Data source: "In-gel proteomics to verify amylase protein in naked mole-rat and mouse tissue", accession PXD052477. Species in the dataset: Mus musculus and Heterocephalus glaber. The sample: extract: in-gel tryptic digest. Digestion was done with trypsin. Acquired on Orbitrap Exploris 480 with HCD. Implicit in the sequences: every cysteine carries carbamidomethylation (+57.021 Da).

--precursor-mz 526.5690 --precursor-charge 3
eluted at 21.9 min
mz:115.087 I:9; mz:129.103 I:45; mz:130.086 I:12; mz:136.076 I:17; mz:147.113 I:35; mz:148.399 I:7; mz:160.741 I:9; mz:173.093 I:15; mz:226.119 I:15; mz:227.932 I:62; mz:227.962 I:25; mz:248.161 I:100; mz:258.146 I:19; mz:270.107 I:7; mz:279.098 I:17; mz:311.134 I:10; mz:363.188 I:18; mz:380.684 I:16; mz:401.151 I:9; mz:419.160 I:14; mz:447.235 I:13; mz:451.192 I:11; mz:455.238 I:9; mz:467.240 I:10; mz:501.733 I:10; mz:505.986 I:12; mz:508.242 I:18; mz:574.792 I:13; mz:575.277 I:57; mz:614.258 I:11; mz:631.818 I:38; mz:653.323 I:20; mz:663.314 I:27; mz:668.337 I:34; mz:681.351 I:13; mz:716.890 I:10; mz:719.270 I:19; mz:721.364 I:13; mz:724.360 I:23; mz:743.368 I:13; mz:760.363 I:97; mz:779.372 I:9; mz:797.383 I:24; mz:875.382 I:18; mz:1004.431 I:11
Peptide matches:
1) MDATANDVPSEHYK | 90%
PTMs: none
Monoisotopic mass: 1576.6828 Da
Precursor mass error: +1.5 ppm
Taxon: Heterocephalus glaber
Measured neutral mass: 1576.685 Da
Order not fixed by the main ion series: M1-T4, A5-D7, S10-E11, H12-Y13
Interpreted peaks: 129.10: y1-H2O | 130.09: y1-NH3 | 136.08: Y immonium | 147.11: y1 | 380.68: y6^2+ | 401.15: b4-H2O | 419.16: b4 | 447.24: y3 | 451.19: internal-PSEH | 614.26: internal-PSEHY | 663.31: y5 | 719.27: b7 | 760.36: y6